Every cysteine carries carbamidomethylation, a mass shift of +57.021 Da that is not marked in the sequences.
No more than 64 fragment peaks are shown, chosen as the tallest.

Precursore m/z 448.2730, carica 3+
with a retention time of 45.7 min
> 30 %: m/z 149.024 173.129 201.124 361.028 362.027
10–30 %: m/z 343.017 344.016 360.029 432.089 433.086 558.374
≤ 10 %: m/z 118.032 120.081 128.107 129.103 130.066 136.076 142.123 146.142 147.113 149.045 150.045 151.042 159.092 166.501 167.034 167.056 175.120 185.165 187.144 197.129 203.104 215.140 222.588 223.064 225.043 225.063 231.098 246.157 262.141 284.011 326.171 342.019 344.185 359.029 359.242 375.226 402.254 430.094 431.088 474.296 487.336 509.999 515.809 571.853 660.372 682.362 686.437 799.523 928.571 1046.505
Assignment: TVLTELQAKIAR
Probability: 99%
Modifications: none
Molecular formula: C59H107N17O18
Calculated monoisotopic mass: 1341.7980 Da
Precursor error: -0.6 ppm
Explained intensity: 32%
Protein's organism: Homo sapiens
Stretches of unproven order: T1-V2, L3-E5
Assigned peaks: a2 (173.129), y1 (175.120), b2 (201.124), y2 (246.157), LTE-H2O internal (326.171), LTE internal (344.185), y3 (359.242), y4 (487.336), y5 (558.374), y10²⁺ (571.853), y6 (686.437), y7 (799.523)

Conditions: The origin of the sample is Homo sapiens. The proteins were cleaved with trypsin. Note that fragmentation was by HCD.